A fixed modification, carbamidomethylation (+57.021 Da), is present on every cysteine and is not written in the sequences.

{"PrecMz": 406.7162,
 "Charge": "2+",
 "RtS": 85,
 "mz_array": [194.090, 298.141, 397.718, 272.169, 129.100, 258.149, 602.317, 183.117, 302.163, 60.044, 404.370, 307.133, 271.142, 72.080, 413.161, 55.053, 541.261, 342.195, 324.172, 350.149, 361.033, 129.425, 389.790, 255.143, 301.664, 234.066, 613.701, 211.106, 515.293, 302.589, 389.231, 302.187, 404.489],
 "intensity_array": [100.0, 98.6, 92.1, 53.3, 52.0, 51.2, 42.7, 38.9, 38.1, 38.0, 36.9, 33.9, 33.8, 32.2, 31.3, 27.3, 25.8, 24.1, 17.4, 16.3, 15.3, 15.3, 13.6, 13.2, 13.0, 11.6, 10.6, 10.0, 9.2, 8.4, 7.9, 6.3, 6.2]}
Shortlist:
  [Gln->pyro-Glu]-QVSDKPR	strong, 85%
Calculated mass: 811.4188 Da | Precursor error: -1.2 ppm | Matched intensity: 52% | Bonds covered: 4 of 6 | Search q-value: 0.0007 | Neutral mass: 811.418 Da
Labelled peaks:
  60.044 S immonium
  72.080 V immonium
  211.106 b2+
  255.143 y2-NH3+
  258.149 y4++
  272.169 y2+
  298.141 b3+
  301.664 y5++
  342.195 y6-H2O++
  397.718 p-H2O++
  413.161 b4+
  515.293 y4+
  541.261 b5+
  602.317 y5+

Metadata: The sample was digested using trypsin. Fragmentation technique: CID.